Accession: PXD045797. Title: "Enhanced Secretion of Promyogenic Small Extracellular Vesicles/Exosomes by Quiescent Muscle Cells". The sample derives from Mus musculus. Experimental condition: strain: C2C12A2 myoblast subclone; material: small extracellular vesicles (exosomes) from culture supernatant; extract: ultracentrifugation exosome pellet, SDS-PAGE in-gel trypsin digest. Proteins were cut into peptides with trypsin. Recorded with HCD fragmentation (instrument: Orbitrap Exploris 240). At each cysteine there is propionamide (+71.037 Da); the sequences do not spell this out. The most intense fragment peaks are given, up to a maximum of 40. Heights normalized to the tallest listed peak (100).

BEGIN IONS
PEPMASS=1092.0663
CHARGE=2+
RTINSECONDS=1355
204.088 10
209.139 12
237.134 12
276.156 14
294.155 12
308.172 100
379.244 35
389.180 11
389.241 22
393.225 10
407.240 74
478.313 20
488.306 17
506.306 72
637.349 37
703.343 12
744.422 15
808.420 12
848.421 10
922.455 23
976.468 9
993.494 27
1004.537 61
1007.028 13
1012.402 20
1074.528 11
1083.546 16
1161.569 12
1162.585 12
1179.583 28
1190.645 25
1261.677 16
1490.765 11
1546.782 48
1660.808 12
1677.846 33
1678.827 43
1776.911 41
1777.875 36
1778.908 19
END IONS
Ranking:
  LGHVVMGNNAVSPYQQVIEK - 0.99
PTMs: none | Error: -1.1 ppm | Explained intensity: 93% | Protein match: Eukaryotic translation initiation factor 3 subunit E (Eif3e, P60229) | Residues: 388-407 | Stretches of unproven order: L1-G2, G7-N8, V11-S12, P13-Y14, E19-K20
Fragment assignments:
| m/z | ion |
|---|---|
| 276.156 | y2 |
| 389.241 | y3 |
| 488.306 | y4 |
| 744.422 | y6 |
| 1004.537 | y8 |
| 1190.645 | y10 |
| 1261.677 | y11 |
| 1546.782 | y14 |
| 1677.846 | y15 |
| 1776.911 | y16 |
| 1007.028 | y18 2+ |
| 308.172 | b3 |
| 407.240 | b4 |
| 506.306 | b5 |
| 637.349 | b6 |
| 808.420 | b8 |
| 922.455 | b9 |
| 993.494 | b10 |
| 1179.583 | b12 |
| 848.421 | b16 2+ |
| 1074.528 | y9-NH3 |
| 1660.808 | y15-NH3 |
| 976.468 | b10-NH3 |
| 1161.569 | b12-H2O |
| 1162.585 | b12-NH3 |
| 1678.827 | b16-NH3 |
| 1777.875 | b17-NH3 |
| 379.244 | a4 |
| 478.313 | a5 |
| 1083.546 | p-NH3 2+ |
| 209.139 | internal HV-CO |
| 237.134 | internal HV |
| 294.155 | internal GHV |
| 389.180 | internal PYQ |
| 393.225 | internal GHVV |